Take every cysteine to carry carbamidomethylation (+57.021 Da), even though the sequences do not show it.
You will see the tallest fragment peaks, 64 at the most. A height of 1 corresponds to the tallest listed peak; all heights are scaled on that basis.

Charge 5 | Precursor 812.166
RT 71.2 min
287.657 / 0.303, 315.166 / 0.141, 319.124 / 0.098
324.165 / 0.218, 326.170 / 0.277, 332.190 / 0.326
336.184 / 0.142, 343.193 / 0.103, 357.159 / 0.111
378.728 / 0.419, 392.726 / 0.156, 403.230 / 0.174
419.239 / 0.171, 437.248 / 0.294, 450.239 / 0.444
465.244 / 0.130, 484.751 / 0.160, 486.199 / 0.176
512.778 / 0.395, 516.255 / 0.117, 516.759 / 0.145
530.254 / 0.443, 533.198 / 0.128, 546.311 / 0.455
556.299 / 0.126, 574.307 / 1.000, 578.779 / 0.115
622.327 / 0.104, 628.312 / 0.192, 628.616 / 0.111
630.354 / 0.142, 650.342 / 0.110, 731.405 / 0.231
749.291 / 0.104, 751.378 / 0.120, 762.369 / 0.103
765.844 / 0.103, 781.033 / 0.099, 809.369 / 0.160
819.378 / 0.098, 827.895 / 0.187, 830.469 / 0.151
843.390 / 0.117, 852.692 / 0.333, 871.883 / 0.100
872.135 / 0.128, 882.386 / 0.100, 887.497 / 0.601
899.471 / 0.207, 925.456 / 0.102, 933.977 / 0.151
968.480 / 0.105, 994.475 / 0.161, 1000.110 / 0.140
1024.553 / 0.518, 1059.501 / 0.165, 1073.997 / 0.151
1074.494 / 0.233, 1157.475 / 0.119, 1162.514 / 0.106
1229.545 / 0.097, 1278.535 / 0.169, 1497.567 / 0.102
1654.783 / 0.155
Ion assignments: y3 = 332.19, y4 = 403.23, y6 = 630.35, y7 = 731.41, y8 = 830.47, y9 = 887.50, y10 = 1024.55, y10^2 = 512.78, y12^2 = 650.34, y14^2 = 751.38, y19^2 = 1074.00, y21^3 = 781.03, y22^3 = 819.38, y27^3 = 1000.11, b4 = 437.25, b5 = 574.31, b5^2 = 287.66, b6^2 = 336.18, b7^2 = 392.73, b8 = 899.47, b8^2 = 450.24, b9 = 1059.50, b9^2 = 530.25, b10^2 = 578.78, b11^2 = 628.31, b13^2 = 765.84, b22^2 = 1278.54, b22^3 = 852.69, y3-17 = 315.17, y21-17^2 = 1162.51, b4-18 = 419.24, b5-18 = 556.30, a5 = 546.31, internal SVH = 324.17, internal PLD = 326.17, internal CPV = 357.16, internal PLDC = 486.20, y19^2 13C = 1074.49
Potential peptides: {"HLSVHPLDCPVCDADGHCELQDMAFQHGVTNLANAK": 0.99}
PTMs: only the fixed ones
Monoisotopic mass: 4055.8135 Da
Intensity explained: 73%
Bonds covered: 21 of 35
From protein: Putative NADH-quinone oxidoreductase, subunit G (NITMOv2_0163, A0A0K2G6N0)
Position in protein: 104-139

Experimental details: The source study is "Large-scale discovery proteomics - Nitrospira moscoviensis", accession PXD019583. The analysed material came from Nitrospira moscoviensis. Conditions of this sample: run type: fraction series; strain: M-1; genome: NZ_CP011801.1; material: cells; medium: NOB mineral salts medium with nitrite; setting: membrane bioreactor, steady state; extract: soluble protein fraction, high pH reversed-phase fractionated; fraction: high pH fraction 6. The sample was digested using trypsin. Acquisition was done on Q Exactive.